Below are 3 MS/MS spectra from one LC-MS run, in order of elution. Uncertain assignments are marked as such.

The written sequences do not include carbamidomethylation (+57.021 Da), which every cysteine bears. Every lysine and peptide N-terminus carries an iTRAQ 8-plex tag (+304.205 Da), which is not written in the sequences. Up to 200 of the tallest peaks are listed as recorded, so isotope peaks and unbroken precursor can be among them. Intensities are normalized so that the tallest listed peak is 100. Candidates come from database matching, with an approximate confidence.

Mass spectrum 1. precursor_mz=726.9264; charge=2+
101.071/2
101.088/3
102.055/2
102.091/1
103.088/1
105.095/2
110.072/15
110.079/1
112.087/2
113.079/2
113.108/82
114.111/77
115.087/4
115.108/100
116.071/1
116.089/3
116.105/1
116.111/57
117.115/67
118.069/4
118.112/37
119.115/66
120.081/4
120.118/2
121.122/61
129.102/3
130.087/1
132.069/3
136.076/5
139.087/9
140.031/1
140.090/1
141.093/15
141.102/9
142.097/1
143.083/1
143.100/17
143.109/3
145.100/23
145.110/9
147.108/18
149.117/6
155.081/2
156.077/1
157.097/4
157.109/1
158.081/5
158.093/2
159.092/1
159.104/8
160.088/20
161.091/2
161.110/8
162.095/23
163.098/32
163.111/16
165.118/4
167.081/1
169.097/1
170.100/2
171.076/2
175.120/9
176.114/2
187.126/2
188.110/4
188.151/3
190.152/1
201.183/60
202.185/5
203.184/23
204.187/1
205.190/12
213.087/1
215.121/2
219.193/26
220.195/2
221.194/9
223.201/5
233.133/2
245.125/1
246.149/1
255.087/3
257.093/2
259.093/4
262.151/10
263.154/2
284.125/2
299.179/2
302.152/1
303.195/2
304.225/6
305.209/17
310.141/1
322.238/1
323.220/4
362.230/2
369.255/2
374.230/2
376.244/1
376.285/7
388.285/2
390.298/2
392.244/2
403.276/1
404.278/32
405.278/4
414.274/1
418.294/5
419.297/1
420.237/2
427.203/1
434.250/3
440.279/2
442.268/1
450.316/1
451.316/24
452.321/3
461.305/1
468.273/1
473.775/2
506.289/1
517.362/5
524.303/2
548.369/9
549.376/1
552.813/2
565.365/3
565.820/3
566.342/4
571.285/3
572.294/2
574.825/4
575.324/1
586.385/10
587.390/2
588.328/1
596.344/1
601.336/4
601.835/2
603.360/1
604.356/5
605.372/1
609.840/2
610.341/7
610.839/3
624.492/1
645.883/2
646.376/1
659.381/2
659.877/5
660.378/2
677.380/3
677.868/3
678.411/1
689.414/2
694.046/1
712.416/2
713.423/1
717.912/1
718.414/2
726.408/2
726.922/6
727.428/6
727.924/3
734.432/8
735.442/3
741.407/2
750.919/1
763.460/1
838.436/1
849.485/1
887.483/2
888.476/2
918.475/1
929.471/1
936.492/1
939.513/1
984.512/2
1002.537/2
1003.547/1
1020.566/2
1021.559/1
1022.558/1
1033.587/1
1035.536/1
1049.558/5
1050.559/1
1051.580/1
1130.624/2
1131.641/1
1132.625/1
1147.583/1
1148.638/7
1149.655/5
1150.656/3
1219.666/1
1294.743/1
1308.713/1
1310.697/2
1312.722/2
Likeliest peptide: LADHFGGK - 55%
Neutral mass: 1451.838 Da
Ion assignments: [(110.072, "imm. H"), (113.108, "reporter"), (114.111, "reporter"), (115.108, "reporter"), (116.105, "reporter"), (116.111, "reporter"), (117.115, "reporter"), (118.112, "reporter"), (119.115, "reporter"), (120.118, "reporter"), (121.122, "reporter"), (305.209, "intact tag"), (390.298, "a1"), (418.294, "b1"), (419.297, "b1 isotope"), (451.316, "y1"), (452.321, "y1 isotope"), (565.365, "y3"), (604.356, "b3"), (712.416, "y4"), (713.423, "a4"), (717.912, "parent-H2O(2+)"), (718.414, "parent-NH3(2+)"), (726.922, "parent(2+)"), (727.428, "parent(2+) isotope"), (727.924, "parent(2+) 2nd isotope"), (741.407, "b4"), (849.485, "y5"), (888.476, "b5"), (984.512, "b7-H2O"), (1002.537, "b7"), (1003.547, "b7 isotope"), (1035.536, "y7")]

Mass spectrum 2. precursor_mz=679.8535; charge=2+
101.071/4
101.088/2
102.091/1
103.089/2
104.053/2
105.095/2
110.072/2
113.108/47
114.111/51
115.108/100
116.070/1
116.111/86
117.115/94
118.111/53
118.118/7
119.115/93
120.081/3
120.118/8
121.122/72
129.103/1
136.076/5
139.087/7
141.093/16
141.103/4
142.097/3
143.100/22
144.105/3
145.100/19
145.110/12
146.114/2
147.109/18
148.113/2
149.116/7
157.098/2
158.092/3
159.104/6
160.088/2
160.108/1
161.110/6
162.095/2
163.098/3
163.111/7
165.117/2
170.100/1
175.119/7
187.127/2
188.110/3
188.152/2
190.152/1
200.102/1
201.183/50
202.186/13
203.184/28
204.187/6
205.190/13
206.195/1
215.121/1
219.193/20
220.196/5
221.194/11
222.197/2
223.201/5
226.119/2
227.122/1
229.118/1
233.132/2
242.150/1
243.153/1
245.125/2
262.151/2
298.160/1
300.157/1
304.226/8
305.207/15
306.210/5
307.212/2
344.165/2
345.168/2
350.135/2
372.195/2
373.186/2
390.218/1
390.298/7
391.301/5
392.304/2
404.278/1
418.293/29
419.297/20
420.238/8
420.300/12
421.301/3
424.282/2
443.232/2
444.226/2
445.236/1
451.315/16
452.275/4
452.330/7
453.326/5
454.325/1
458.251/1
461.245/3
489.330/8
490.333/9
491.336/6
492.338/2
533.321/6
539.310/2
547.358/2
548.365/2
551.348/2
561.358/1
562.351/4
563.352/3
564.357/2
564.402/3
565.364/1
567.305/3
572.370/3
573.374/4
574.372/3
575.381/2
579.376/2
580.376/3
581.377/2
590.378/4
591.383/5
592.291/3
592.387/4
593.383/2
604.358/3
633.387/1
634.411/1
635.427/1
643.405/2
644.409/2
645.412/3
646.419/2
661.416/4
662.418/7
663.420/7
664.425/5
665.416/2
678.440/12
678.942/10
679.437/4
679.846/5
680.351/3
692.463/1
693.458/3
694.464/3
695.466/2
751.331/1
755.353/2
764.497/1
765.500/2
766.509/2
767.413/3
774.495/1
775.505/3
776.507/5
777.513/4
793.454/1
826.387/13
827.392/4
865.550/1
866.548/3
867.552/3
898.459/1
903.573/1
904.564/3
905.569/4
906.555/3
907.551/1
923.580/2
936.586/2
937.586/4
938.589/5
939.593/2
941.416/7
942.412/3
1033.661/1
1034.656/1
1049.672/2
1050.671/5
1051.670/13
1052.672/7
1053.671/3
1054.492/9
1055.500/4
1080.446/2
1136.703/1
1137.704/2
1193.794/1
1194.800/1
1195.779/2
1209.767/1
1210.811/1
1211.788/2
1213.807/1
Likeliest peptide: IDAYMAQSR - 99%
PTMs: only the fixed ones | Intensity explained: 49% | Neutral mass: 1357.692 Da
Ion assignments: [(101.071, "imm. Q"), (104.053, "imm. M"), (113.108, "reporter"), (114.111, "reporter"), (115.108, "reporter"), (116.111, "reporter"), (117.115, "reporter"), (118.111, "reporter"), (118.118, "reporter"), (119.115, "reporter"), (120.118, "reporter"), (121.122, "reporter"), (136.076, "imm. Y"), (158.092, "y1-NH3"), (175.119, "y1"), (245.125, "y2-NH3"), (262.151, "y2"), (372.195, "y3-H2O"), (373.186, "y3-NH3"), (390.298, "a1"), (418.293, "b1"), (443.232, "y4-H2O"), (444.226, "y4-NH3"), (461.245, "y4"), (533.321, "b2"), (592.291, "y5"), (604.358, "b3"), (755.353, "y6"), (767.413, "b4"), (826.387, "y7"), (827.392, "y7 isotope"), (898.459, "b5"), (941.416, "y8"), (942.412, "y8 isotope")]

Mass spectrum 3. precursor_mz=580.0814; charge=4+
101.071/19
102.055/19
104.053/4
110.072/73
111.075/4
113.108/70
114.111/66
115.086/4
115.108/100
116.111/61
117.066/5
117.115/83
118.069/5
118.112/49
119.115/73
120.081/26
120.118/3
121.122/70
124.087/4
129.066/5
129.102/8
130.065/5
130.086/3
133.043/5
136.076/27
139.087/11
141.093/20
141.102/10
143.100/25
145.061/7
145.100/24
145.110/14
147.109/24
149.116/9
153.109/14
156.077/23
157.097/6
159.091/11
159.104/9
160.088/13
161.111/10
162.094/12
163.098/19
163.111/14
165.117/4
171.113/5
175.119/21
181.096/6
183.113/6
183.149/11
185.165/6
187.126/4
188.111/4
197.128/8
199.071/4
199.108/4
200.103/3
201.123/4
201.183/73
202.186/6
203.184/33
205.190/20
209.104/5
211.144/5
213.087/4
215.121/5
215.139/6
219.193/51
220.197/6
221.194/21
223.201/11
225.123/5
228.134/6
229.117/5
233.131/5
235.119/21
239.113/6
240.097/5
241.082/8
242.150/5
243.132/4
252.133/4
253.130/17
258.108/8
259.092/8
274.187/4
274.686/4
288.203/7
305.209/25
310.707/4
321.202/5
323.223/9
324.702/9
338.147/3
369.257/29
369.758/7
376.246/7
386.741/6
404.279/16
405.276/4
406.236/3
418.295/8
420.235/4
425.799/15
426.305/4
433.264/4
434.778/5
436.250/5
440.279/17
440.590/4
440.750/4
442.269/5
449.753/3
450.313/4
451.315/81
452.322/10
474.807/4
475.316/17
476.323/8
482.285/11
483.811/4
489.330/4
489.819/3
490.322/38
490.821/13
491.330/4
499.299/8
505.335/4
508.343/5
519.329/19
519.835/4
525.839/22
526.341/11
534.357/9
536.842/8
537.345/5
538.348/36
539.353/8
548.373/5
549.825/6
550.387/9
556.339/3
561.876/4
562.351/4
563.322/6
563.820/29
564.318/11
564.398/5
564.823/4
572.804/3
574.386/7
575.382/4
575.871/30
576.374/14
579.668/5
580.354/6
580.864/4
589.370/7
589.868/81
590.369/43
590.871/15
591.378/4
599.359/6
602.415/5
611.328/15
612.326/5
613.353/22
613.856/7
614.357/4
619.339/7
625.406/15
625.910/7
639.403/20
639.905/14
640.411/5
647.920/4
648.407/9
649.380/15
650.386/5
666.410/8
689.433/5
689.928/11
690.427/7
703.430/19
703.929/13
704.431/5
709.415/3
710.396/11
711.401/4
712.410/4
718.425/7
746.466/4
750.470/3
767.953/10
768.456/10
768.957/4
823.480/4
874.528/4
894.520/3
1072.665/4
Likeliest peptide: MKEEVPTALVEAHVR - 90%
PTMs: only the fixed ones | Intensity explained: 32% | Neutral mass: 2316.296 Da
Ion assignments: [(102.055, "imm. E"), (104.053, "imm. M"), (110.072, "imm. H"), (111.075, "imm. H isotope"), (113.108, "reporter"), (114.111, "reporter"), (115.108, "reporter"), (116.111, "reporter"), (117.115, "reporter"), (118.112, "reporter"), (119.115, "reporter"), (120.118, "reporter"), (121.122, "reporter"), (175.119, "y1"), (233.131, "y4-NH3(2+)"), (274.187, "y2"), (434.778, "b2(2+)"), (436.250, "b1"), (482.285, "y4"), (499.299, "b3(2+)"), (563.820, "b4(2+)"), (564.318, "b4(2+) isotope"), (564.823, "b4(2+) 2nd isotope"), (611.328, "y5"), (612.326, "y5 isotope"), (613.353, "b5(2+)"), (613.856, "b5(2+) isotope"), (614.357, "b5(2+) 2nd isotope"), (710.396, "y6"), (711.401, "y6 isotope"), (712.410, "b7(2+)"), (823.480, "y7"), (894.520, "y8")]

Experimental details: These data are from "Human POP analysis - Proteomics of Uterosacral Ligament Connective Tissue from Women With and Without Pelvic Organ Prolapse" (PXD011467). Material from Homo sapiens was analysed. Sample conditions: material: uterosacral ligament connective tissue. Protease: trypsin. The mass spectrometer was Q Exactive.